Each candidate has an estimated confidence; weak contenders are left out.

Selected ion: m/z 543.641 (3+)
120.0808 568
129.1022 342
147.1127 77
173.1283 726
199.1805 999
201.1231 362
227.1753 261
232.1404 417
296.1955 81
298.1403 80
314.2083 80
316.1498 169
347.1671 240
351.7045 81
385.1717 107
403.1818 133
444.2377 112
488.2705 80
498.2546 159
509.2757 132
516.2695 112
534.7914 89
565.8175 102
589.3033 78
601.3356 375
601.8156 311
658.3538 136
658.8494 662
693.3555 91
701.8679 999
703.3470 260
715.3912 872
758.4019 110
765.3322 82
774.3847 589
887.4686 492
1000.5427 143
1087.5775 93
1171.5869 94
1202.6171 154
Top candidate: LISLDSLLANNKN[Deamidated]GR, 99%
Intensity explained: 64%; Protein's organism: Akkermansia muciniphila; Measured neutral mass: 1627.901 Da
Fragment assignments:
173.1283  IS-CO internal
199.1805  a_2
201.1231  IS internal
227.1753  b_2
232.1404  y_2
296.1955  b_3-H2O
298.1403  SLD-H2O internal
314.2083  b_3
316.1498  SLD internal
347.1671  y_3
403.1818  SLDS internal
444.2377  y_8²⁺
589.3033  y_5
601.8156  y_11²⁺
658.3538  y_12²⁺
693.3555  y_13-NH3²⁺
701.8679  y_13²⁺
703.3470  y_6
758.4019  y_14²⁺
774.3847  y_7
887.4686  y_8
1000.5427  y_9
1087.5775  y_10
1202.6171  y_11

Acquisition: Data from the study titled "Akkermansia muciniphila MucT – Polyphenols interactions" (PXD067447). Biological source: Akkermansia muciniphila ATCC BAA-835. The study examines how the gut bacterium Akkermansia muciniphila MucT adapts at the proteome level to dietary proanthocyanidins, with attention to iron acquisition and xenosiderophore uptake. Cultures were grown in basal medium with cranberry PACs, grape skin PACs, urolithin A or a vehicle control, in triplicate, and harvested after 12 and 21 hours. The digestion used trypsin. Acquisition: HCD on Orbitrap Exploris 480.